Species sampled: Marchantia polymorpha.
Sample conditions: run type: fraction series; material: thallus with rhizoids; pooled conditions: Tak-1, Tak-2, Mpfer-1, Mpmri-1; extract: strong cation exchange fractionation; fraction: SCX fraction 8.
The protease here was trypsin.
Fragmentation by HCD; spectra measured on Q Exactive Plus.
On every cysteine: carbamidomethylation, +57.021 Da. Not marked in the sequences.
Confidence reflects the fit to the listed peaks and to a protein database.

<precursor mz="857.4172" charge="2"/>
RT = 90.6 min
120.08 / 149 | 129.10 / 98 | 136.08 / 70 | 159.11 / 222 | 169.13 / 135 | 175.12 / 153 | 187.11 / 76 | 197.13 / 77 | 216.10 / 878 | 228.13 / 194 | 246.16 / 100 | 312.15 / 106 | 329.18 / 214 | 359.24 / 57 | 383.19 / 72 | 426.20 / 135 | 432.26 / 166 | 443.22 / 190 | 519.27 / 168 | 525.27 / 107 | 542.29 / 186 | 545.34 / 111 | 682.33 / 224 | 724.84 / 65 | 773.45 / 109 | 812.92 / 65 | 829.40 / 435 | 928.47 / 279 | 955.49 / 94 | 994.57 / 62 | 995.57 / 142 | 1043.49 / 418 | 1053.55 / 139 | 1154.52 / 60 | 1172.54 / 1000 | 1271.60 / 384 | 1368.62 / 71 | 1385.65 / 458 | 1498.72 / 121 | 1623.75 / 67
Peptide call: TNLNVEDVFYCIAR
How sure: secure, 99%
Mods: only the fixed ones; Precursor mass error: +0.4 ppm; Share of listed intensity explained: 78%; Backbone bonds with an ion: 12 of 13; Protein match: Uncharacterized protein (AXG93_2997s1090, A0A176VSB4); Species: Marchantia polymorpha; Neutral mass: 1712.820 Da
Annotated peaks:
120.08 / 149 immonium F | 129.10 / 98 ? | 136.08 / 70 immonium Y | 159.11 / 222 ? | 169.13 / 135 ? | 175.12 / 153 y1 | 187.11 / 76 ? | 197.13 / 77 ? | 216.10 / 878 b2 | 228.13 / 194 NL internal | 246.16 / 100 y2 | 312.15 / 106 b3-NH3 | 329.18 / 214 b3 | 359.24 / 57 y3 | 383.19 / 72 ? | 426.20 / 135 b4-NH3 | 432.26 / 166 ? | 443.22 / 190 b4 | 519.27 / 168 y4 | 525.27 / 107 b5-NH3 | 542.29 / 186 b5 | 545.34 / 111 ? | 682.33 / 224 y5 | 724.84 / 65 ? | 773.45 / 109 ? | 812.92 / 65 ? | 829.40 / 435 y6 | 928.47 / 279 y7 | 955.49 / 94 ? | 994.57 / 62 ? | 995.57 / 142 ? | 1043.49 / 418 y8 | 1053.55 / 139 ? | 1154.52 / 60 y9-H2O | 1172.54 / 1000 y9 | 1271.60 / 384 y10 | 1368.62 / 71 y11-NH3 | 1385.65 / 458 y11 | 1498.72 / 121 y12 | 1623.75 / 67 ?